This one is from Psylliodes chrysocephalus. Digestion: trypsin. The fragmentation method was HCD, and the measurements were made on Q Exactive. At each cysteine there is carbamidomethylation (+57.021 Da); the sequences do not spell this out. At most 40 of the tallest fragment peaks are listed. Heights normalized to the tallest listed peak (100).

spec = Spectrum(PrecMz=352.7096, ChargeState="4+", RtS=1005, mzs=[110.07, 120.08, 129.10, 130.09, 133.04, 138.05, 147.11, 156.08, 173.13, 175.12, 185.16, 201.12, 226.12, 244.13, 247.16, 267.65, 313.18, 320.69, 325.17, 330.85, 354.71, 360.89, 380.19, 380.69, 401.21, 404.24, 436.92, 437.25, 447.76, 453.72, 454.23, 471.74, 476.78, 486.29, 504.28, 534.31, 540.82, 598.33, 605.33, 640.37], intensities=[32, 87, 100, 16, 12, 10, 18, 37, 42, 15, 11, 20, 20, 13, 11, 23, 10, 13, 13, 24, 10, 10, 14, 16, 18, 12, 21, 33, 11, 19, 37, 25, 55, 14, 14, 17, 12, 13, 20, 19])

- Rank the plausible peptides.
  1. VLDKPSKPEGPLK | 99%

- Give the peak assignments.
  y1-H2O 129.10, y1-NH3 130.09, y1 147.11, a2 185.16, int. KPS 313.18, b6(2+) 320.69, y10(3+) 360.89, y12(3+) 436.92, y9(2+) 476.78, y10(2+) 540.82, y11(2+) 598.33, b6 640.37

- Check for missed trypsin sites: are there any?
  Zero missed sites.

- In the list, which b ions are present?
  b6.